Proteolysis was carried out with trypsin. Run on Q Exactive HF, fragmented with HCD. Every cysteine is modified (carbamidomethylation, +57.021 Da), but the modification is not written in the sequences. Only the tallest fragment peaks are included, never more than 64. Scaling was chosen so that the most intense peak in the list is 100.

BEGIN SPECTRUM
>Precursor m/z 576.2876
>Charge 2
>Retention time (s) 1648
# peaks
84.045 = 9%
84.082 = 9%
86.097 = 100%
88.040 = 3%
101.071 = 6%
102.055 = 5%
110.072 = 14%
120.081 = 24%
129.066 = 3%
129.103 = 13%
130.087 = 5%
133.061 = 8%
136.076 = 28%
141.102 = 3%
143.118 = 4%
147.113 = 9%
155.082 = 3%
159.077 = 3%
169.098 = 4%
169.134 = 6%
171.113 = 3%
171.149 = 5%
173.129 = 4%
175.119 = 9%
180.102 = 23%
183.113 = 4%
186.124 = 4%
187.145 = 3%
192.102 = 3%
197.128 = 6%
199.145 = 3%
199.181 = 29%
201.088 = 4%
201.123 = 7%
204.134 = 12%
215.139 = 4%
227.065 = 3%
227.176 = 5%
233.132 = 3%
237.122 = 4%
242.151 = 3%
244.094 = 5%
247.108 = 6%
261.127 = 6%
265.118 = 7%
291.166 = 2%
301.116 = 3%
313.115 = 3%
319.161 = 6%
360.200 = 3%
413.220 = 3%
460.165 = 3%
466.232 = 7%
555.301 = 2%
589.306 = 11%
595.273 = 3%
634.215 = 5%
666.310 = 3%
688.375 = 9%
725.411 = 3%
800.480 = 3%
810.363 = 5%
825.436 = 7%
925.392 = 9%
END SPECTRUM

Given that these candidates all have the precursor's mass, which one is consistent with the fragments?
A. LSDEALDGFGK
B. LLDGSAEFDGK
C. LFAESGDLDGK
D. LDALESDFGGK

Best fit: B
Matched b and y ions by option: 3 for A, 9 for B, 3 for C and 2 for D.

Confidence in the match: near certain, 99%
Peaks accounted for: 147.11 is y1 | 204.13 is y2 | 319.16 is y3 | 466.23 is y4 | 595.27 is y5 | 666.31 is y6 | 810.36 is y8 | 925.39 is y9 | 227.18 is b2 | 129.10 is y1-H2O | 130.09 is y1-NH3 | 186.12 is y2-H2O | 199.18 is a2 | 159.08 is SA internal | 201.09 is AE internal | 84.05 is imm E-H2O | 84.08 is imm K-NH3 | 86.10 is imm L/I | 88.04 is imm D | 102.06 is imm E | 120.08 is imm F